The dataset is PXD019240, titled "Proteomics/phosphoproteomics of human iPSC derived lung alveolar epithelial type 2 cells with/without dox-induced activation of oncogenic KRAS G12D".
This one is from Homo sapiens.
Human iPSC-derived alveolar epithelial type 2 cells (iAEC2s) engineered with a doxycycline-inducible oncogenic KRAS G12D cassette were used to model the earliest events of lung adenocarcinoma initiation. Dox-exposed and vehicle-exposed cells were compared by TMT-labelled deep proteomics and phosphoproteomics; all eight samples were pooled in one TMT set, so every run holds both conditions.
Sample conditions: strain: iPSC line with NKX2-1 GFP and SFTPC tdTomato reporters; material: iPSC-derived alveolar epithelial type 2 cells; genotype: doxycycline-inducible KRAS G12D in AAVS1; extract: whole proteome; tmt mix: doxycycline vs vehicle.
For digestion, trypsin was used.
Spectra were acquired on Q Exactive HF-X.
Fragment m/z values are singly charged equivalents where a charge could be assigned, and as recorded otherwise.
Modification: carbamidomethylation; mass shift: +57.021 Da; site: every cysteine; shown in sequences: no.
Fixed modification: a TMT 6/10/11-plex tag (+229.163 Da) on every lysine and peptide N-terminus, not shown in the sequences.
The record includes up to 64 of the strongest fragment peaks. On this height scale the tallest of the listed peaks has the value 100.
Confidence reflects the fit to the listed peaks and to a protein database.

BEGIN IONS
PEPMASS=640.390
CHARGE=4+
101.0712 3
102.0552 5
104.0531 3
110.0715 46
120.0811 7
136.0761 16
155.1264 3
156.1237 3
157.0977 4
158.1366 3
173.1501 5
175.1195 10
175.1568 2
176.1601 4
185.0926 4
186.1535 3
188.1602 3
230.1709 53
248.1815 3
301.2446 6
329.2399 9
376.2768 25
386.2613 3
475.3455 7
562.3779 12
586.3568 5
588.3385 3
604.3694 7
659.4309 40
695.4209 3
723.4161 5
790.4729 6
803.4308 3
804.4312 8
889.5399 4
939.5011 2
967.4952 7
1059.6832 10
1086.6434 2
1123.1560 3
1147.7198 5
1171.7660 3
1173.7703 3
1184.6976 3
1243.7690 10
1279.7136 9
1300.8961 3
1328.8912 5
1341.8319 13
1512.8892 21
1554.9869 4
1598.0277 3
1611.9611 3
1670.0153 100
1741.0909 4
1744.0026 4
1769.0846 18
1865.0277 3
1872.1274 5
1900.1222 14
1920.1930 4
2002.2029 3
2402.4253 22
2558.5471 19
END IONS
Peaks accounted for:
376.2768: y1
475.3455: y2
562.3779: y3
659.4309: y4
790.4729: y5
889.5399: y6
2002.2029: y12
329.2399: b1
1328.8912: b6
1554.9869: b8
1670.0153: b9
1769.0846: b10
1900.1222: b11
301.2446: a1
1300.8961: a6
1741.0909: a10
1872.1274: a11
2558.5471: parent
157.0977: PS-CO internal
185.0926: PS internal
102.0552: E immonium
104.0531: M immonium
230.1709: cleaved tag
Interpretation: VLDKGKPEDVMPSVK
Confidence: confident
Other contenders: nothing close
Mods: only the fixed ones; Elemental formula: C104[13C]16H204N22[15N]4O31S; Bond coverage: 10 of 14; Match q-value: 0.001; From protein: Ubiquitin domain-containing protein UBFD1 (UBFD1, O14562); Organism: Homo sapiens; Observed mass: 2557.531 Da; Order not shown by the fragments: L2-D3, K4-K6, P7-E8